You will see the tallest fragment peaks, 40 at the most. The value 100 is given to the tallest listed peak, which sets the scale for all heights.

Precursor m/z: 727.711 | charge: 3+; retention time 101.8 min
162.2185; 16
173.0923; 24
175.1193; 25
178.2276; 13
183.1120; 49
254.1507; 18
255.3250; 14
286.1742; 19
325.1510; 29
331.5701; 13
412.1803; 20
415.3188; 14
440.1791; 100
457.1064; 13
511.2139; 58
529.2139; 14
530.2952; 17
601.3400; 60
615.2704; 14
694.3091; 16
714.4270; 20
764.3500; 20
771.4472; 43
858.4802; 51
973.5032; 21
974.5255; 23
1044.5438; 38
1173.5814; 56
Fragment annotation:
| m/z | ion |
|---|---|
| 173.0923 | TA internal |
| 175.1193 | y(1) |
| 183.1120 | a(2) |
| 286.1742 | TAL internal |
| 325.1510 | b(3) |
| 412.1803 | a(4) |
| 440.1791 | b(4) |
| 511.2139 | b(5) |
| 601.3400 | y(5) |
| 694.3091 | b(7)-17 |
| 714.4270 | y(6) |
| 764.3500 | b(8)-18 |
| 771.4472 | y(7) |
| 858.4802 | y(8) |
| 973.5032 | y(9) |
| 1044.5438 | y(10) |
| 1173.5814 | y(11) |
First choice: [-17.0265]-QVNDAVTALIEADSGLAQQVR [0.99]
PTMs: cyclisation to pyroglutamate on the N-terminus
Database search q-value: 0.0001
Residues whose order the peaks leave open: Q1-N3, V6-I10, A17-V20

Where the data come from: The digesting enzyme was trypsin. Spectra were acquired by HCD fragmentation; the instrument was Q Exactive.